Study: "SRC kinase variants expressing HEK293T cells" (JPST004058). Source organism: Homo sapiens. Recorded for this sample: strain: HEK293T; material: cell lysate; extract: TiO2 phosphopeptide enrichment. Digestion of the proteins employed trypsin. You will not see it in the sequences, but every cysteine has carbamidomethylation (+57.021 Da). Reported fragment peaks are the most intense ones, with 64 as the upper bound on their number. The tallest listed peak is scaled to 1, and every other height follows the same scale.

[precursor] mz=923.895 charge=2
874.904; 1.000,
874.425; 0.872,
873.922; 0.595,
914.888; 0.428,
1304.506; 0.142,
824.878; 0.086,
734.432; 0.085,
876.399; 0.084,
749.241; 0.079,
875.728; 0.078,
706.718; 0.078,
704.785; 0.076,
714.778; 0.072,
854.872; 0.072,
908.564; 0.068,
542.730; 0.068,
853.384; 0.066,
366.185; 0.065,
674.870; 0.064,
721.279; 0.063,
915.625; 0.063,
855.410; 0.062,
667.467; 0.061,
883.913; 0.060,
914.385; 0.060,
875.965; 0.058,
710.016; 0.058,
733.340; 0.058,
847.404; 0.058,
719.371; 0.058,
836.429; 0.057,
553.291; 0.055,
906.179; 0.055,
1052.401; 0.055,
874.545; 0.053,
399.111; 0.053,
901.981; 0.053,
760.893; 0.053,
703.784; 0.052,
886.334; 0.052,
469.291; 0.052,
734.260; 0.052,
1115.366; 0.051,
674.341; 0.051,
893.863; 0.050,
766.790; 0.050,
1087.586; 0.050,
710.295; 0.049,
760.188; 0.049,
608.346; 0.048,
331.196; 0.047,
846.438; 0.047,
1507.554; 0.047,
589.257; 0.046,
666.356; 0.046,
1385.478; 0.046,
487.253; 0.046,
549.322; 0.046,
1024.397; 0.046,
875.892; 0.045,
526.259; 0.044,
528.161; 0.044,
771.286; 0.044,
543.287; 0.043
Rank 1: ALRSDS(+79.97)Y(+79.97)VELSQYR
Match confidence: 85%
Mods: phosphorylation on S6 and phosphorylation on Y7; Matched intensity: 30%; Bonds covered: 4 of 13; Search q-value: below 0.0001; Order not fixed by the main ion series: A1-D5, Y7-V8, L10-R14
Explained peaks:
- b5-17, 526.26
- b5, 543.29
- y5, 666.36
- y11-98^2, 704.79
- b6, 710.30
- parent-98^2, 874.90
- parent-18^2, 914.89
- a8, 1024.40
- b8, 1052.40
- y9, 1304.51